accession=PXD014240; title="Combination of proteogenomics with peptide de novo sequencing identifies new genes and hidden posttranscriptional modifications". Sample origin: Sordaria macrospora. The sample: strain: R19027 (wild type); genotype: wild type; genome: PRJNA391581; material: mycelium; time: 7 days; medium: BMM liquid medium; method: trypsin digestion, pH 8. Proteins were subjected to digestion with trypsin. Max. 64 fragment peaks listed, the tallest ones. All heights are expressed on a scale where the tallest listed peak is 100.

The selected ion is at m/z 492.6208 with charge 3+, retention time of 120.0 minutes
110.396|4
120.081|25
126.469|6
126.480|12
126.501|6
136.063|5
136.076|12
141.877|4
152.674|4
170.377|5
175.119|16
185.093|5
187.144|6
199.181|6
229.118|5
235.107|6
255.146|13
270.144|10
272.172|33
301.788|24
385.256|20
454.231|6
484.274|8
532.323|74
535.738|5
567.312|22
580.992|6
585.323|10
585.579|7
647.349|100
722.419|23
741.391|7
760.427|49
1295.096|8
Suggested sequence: SSLLTTLLDFLPR
Match probability: 99%
Other candidates: none
Elemental formula: C68H114N16O20
Calculated monoisotopic mass: 1474.8395 Da
Error: +0.7 ppm
Intensity explained: 66%
Bonds covered: 6 of 12
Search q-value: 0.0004
Protein match: HECT-type E3 ubiquitin transferase (SMACR_06263, A0A8S8ZDN5)
Species: Sordaria macrospora
Annotated peaks:
- 120.081: imm(F)
- 175.119: y1
- 229.118: internal-LD
- 255.146: y2-NH3
- 270.144: b3-H2O
- 272.172: y2
- 385.256: y3
- 484.274: b5-H2O
- 532.323: y4
- 585.323: b6-H2O
- 647.349: y5
- 760.427: y6